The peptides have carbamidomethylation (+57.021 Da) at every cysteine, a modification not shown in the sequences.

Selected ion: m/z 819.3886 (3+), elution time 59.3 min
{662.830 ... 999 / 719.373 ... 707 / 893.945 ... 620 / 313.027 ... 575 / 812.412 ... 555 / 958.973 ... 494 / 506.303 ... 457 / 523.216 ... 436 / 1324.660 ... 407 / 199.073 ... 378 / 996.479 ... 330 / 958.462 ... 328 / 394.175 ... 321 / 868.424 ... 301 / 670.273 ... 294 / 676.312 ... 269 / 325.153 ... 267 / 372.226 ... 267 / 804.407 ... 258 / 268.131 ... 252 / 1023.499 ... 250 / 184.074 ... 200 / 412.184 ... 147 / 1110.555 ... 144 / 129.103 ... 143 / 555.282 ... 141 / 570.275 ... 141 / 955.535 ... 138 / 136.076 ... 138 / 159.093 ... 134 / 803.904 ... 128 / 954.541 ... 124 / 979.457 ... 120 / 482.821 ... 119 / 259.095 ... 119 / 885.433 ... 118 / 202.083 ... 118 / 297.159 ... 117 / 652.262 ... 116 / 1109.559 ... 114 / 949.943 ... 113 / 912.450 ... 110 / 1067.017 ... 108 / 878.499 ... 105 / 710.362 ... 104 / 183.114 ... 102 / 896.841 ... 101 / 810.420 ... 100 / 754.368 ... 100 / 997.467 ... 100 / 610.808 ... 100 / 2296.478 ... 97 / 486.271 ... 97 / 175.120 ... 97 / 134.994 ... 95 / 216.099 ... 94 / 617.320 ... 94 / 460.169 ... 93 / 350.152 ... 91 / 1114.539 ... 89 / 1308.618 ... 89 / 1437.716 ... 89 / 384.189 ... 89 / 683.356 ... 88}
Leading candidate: (pyro)-QVGGSEEYWLSQIQNHMNGPAK
Estimated confidence: 99%
Modifications: cyclisation to pyroglutamate on the N-terminus | Chemical formula: C107H158N30O35S | Intensity explained: 64% | Species: Homo sapiens | Neutral mass: 2455.144 Da | Residues the ladder does not order: Q1-G3, S11-Q12, H16-M17, G19-K22
Peak identities:
{662.830 ... 999 = y_12^2 / 719.373 ... 707 = y_13^2 / 893.945 ... 620 = y_15^2 / 313.027 ... 575 = n/a / 812.412 ... 555 = y_14^2 / 958.973 ... 494 = n/a / 506.303 ... 457 = n/a / 523.216 ... 436 = b_6-H2O / 1324.660 ... 407 = y_12 / 199.073 ... 378 = n/a / 996.479 ... 330 = y_9 / 958.462 ... 328 = y_16^2 / 394.175 ... 321 = b_5-H2O / 868.424 ... 301 = y_8 / 670.273 ... 294 = b_7 / 676.312 ... 269 = n/a / 325.153 ... 267 = b_4 / 372.226 ... 267 = y_4 / 804.407 ... 258 = n/a / 268.131 ... 252 = b_3 / 1023.499 ... 250 = n/a / 184.074 ... 200 = internal GGS-H2O / 412.184 ... 147 = b_5 / 1110.555 ... 144 = y_10 13C / 129.103 ... 143 = y_1-H2O / 555.282 ... 141 = y_10^2 / 570.275 ... 141 = n/a / 955.535 ... 138 = n/a / 136.076 ... 138 = imm(Y) / 159.093 ... 134 = imm(W) / 803.904 ... 128 = y_14-NH3^2 / 954.541 ... 124 = n/a / 979.457 ... 120 = y_9-NH3 / 482.821 ... 119 = n/a / 259.095 ... 119 = internal EE / 885.433 ... 118 = y_15-NH3^2 / 202.083 ... 118 = internal GGS / 297.159 ... 117 = a_4 / 652.262 ... 116 = b_7-H2O / 1109.559 ... 114 = y_10 / 949.943 ... 113 = n/a / 912.450 ... 110 = n/a / 1067.017 ... 108 = n/a / 878.499 ... 105 = n/a / 710.362 ... 104 = y_13-H2O^2 / 183.114 ... 102 = a_2 / 896.841 ... 101 = n/a / 810.420 ... 100 = n/a / 754.368 ... 100 = y_7 / 997.467 ... 100 = n/a / 610.808 ... 100 = n/a / 2296.478 ... 97 = n/a / 486.271 ... 97 = y_5 / 175.120 ... 97 = n/a / 134.994 ... 95 = n/a / 216.099 ... 94 = internal SQ / 617.320 ... 94 = n/a / 460.169 ... 93 = n/a / 350.152 ... 91 = internal YW / 1114.539 ... 89 = n/a / 1308.618 ... 89 = n/a / 1437.716 ... 89 = n/a / 384.189 ... 89 = a_5 / 683.356 ... 88 = n/a}

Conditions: Sample: Homo sapiens. Digestion of the proteins employed trypsin. Note that fragmentation was by HCD.